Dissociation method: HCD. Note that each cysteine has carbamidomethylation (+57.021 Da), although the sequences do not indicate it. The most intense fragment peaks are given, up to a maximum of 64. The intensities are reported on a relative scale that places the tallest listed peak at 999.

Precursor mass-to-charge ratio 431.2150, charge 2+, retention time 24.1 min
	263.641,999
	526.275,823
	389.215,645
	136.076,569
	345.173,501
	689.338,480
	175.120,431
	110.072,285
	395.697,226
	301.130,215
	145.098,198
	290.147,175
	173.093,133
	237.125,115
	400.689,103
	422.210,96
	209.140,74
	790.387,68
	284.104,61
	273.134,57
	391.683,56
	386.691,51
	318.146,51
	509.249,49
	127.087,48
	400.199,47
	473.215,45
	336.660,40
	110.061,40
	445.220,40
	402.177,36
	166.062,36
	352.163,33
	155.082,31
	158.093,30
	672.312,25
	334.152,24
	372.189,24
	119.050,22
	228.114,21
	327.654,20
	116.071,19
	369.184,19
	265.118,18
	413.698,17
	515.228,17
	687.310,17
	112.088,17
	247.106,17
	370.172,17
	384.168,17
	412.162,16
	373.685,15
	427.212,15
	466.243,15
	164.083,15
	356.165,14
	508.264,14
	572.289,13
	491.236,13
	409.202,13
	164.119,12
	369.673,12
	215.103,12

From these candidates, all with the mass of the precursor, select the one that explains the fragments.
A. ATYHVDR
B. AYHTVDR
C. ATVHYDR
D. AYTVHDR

A, i.e. ATYHVDR.

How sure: 99%
Fragment matches:
mz,ion
175.12,y1
290.15,y2
389.22,y3
526.28,y4
263.64,y4(2+)
689.34,y5
345.17,y5(2+)
790.39,y6
395.70,y6(2+)
173.09,b2
473.22,b4
572.29,b5
687.31,b6
158.09,y1-NH3
372.19,y3-NH3
508.26,y4-H2O
509.25,y4-NH3
672.31,y5-NH3
336.66,y5-NH3(2+)
386.69,y6-H2O(2+)
155.08,b2-H2O
318.15,b3-H2O
145.10,a2
445.22,a4
422.21,precursor-H2O(2+)
215.10,internal VD
237.13,internal TY-CO
265.12,internal TY
273.13,internal YH-CO
301.13,internal YH
352.16,internal HVD
384.17,internal TYH-H2O
400.20,internal YHV
402.18,internal TYH
515.23,internal YHVD
110.07,Imm-H
112.09,Imm-R-NH3
136.08,Imm-Y